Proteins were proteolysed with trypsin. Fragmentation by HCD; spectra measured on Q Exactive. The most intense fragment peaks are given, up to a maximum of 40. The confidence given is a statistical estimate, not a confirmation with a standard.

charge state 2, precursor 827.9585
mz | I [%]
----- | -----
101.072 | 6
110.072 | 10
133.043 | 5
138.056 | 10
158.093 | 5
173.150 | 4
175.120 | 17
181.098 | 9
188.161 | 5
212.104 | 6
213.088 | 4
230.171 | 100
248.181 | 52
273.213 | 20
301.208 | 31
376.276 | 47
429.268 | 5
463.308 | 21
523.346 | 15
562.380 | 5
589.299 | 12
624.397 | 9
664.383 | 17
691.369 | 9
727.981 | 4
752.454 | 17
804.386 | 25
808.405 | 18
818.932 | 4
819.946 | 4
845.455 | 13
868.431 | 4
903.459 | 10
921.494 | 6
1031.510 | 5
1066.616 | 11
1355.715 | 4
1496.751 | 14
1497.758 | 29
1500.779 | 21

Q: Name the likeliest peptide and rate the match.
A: [TMT6plex]-AC[Carbamidomethyl]QSQVQTFK[TMT6plex], probability 0.98

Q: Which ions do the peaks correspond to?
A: 376.276 = y1; 523.346 = y2; 624.397 = y3; 752.454 = y4; 1066.616 = y7; 301.208 = b1; 589.299 = b3; 804.386 = b5; 903.459 = b6; 1031.510 = b7; 273.213 = a1; 101.072 = Q immonium; 133.043 = C(cam) immonium; 230.171 = whole tag

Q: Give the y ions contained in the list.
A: y1, y2, y3, y4 and y7.

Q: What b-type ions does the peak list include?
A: b1, b3, b5, b6 and b7.